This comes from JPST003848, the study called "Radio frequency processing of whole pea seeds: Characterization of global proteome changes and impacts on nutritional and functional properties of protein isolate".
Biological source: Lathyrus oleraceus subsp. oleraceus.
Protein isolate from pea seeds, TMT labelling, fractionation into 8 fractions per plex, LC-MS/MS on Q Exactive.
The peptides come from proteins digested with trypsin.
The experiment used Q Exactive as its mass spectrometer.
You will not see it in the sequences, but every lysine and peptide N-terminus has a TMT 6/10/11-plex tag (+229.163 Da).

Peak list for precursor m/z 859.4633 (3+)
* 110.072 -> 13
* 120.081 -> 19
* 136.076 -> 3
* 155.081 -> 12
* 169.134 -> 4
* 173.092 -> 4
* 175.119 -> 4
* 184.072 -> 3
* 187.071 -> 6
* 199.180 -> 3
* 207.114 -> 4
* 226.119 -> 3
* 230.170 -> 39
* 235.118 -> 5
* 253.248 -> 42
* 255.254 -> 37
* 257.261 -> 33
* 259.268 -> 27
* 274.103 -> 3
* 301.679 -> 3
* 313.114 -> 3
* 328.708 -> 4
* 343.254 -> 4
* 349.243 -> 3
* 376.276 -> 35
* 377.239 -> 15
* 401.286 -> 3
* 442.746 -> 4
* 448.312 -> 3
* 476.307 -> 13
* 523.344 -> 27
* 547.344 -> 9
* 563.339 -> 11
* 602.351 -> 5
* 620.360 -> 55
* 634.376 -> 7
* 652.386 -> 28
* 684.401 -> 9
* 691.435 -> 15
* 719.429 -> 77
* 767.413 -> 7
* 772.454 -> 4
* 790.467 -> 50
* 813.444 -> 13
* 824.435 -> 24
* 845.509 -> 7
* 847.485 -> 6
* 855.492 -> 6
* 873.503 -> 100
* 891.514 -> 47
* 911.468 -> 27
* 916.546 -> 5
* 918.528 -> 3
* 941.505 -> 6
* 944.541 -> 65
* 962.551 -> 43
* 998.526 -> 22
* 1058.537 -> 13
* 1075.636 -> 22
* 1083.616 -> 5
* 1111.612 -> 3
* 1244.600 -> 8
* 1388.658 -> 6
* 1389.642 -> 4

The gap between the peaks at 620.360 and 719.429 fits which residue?
The residue matching the gap of 99.069 is valine (V), residue mass 99.068.

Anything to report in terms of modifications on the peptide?
No, none.

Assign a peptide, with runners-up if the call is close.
{"FVSGVATALLGSGEFSGDEFK": 0.99}

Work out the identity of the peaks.
376.276	y1
523.344	y2
652.386	y3
767.413	y4
824.435	y5
911.468	y6
1058.537	y7
1244.600	y9
1388.658	y11
377.239	b1
476.307	b2
563.339	b3
620.360	b4
719.429	b5
790.467	b6
891.514	b7
962.551	b8
1075.636	b9
634.376	y3-H2O
602.351	b4-H2O
772.454	b6-H2O
873.503	b7-H2O
944.541	b8-H2O
349.243	a1
448.312	a2
691.435	a5
155.081	int(AT-H2O)
173.092	int(AT)
187.071	int(GE)
274.103	int(SGE)
120.081	imm(F)
230.170	whole tag

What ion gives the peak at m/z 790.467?
The signal at m/z 790.467 is annotated b6: the first 6 residues (FVSGVA), charge 1+.

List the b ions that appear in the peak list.
b1, b2, b3, b4, b5, b6, b7, b8 and b9.

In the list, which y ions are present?
y1, y2, y3, y4, y5, y6, y7, y9 and y11.